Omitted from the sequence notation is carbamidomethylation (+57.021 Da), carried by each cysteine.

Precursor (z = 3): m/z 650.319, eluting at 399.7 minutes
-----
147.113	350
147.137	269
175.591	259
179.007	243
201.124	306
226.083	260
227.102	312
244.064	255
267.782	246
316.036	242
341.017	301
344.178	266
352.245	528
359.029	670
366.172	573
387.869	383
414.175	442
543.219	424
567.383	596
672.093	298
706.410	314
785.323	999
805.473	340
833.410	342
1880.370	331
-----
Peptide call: HEFENQVMEVGEILFK (fairly high, 90%)
Modified residues: none; Chemical formula: C88H133N21O27S; Bonds covered: 6 of 15; From protein: thiopurine S-methyltransferase (TRIADDRAFT_60802, B3S8Z9); Position in protein: 221-236; Neutral mass: 1947.935 Da; Order not fixed by the main ion series: H1-F3, N5-Q6, V7-E9, G11-F15
Assignments:
785.323 → b_6
414.175 → b_3
543.219 → b_4
147.113 → y_1
833.410 → y_14-NH3(2+)
805.473 → y_7
706.410 → y_6

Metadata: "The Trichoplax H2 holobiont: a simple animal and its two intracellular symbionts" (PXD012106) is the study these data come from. Biological source: Trichoplax sp. H2. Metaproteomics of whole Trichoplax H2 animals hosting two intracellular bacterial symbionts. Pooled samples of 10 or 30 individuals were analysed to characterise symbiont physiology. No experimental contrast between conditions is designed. Recorded for this sample: material: whole animals. Proteins were subjected to digestion with trypsin. The instrument was Q Exactive, and the fragmentation method was HCD.